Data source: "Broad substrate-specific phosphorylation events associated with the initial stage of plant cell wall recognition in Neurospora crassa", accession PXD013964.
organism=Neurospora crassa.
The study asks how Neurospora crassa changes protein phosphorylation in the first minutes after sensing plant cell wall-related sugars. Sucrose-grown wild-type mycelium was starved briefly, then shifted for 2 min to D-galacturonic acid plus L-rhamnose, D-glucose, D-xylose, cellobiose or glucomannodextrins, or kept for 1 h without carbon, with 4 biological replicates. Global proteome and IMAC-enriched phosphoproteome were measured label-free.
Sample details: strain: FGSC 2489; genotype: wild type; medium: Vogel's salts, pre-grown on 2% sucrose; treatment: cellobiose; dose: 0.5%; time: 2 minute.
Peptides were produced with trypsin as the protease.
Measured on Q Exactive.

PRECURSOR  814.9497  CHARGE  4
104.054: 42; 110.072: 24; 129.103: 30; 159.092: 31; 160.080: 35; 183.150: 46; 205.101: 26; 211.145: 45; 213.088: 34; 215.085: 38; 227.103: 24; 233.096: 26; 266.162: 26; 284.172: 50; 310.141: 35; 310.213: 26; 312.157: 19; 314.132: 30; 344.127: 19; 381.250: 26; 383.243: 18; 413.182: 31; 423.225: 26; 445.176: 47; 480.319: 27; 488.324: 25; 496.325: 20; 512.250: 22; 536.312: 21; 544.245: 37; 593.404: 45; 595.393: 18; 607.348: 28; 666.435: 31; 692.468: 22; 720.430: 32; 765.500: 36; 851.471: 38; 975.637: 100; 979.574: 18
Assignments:
284.172	y2 +HK
383.243	y3 +V
496.325	y4 +L
595.393	y5 +V
666.435	y6 +A
765.500	y7 +V
975.637	y9 +PL
488.324	y9(2+)
233.096	b2 +MT
129.103	y1-18
266.162	y2-18
215.085	b2-18
344.127	b3-18
445.176	b4-18
544.245	b5-18
205.101	a2
183.150	PL-28 internal
211.145	PL internal
213.088	PD internal
227.103	PE internal
310.141	PPD internal
310.213	VPL internal
381.250	PLVA internal
413.182	PEW internal
423.225	PPDL internal
480.319	PLVAV internal
512.250	PEWV internal
536.312	PPDLL internal
593.404	PLVAVL internal
607.348	PPDLLA internal
104.054	Imm-M
110.072	Imm-H
159.092	Imm-W
Candidates:
* MTETVMPPDLLALMKPEWVVPLVAVLVHK: 0.90
Modified residues: none | Formula: C152H250N34O38S3 | Calculated mass: 3255.7837 Da | Precursor error: -4.3 ppm | Backbone bonds with an ion: 8 of 28 | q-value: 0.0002 | Organism: Neurospora crassa | Order taken from the database: M1-T2, E3-V20, P21-L22, H28-K29